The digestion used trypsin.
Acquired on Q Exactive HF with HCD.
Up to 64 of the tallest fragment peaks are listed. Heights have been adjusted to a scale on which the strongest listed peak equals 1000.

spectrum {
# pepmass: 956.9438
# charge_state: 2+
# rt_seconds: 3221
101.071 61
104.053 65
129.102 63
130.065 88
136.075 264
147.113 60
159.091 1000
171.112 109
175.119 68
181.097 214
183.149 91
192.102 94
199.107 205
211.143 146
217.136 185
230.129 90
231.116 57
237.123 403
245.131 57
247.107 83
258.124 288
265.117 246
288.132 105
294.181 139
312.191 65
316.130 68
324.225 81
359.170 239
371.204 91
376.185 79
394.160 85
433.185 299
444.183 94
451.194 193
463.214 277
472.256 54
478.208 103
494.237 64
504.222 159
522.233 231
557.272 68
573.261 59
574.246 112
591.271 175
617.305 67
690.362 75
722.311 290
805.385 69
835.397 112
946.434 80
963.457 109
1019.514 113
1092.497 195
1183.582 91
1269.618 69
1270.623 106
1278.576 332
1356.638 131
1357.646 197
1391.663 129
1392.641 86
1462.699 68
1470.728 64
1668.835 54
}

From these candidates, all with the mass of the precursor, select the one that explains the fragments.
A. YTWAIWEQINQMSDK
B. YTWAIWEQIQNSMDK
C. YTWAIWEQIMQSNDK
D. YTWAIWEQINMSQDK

Candidate C, YTWAIWEQIMQSNDK.

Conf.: almost certain, 99%
Marked peaks: 147.113: y1+; 376.185: y3+; 463.214: y4+; 591.271: y5+; 722.311: y6+; 835.397: y7+; 963.457: y8+; 1092.497: y9+; 1278.576: y10+; 1391.663: y11+; 1462.699: y12+; 265.117: b2+; 451.194: b3+; 522.233: b4+; 129.102: y1-H2O+; 573.261: y5-H2O+; 574.246: y5-NH3+; 946.434: y8-NH3+; 247.107: b2-H2O+; 433.185: b3-H2O+; 504.222: b4-H2O+; 617.305: b5-H2O+; 237.123: a2+; 494.237: a4+; 217.136: internal IM-CO; 230.129: internal WA-CO; 245.131: internal IM; 258.124: internal WA; 288.132: internal TW; 316.130: internal WE; 359.170: internal TWA; 371.204: internal WAI; 444.183: internal WEQ; 472.256: internal TWAI; 557.272: internal IWEQ; 101.071: imm Q; 104.053: imm M; 136.075: imm Y; 159.091: imm W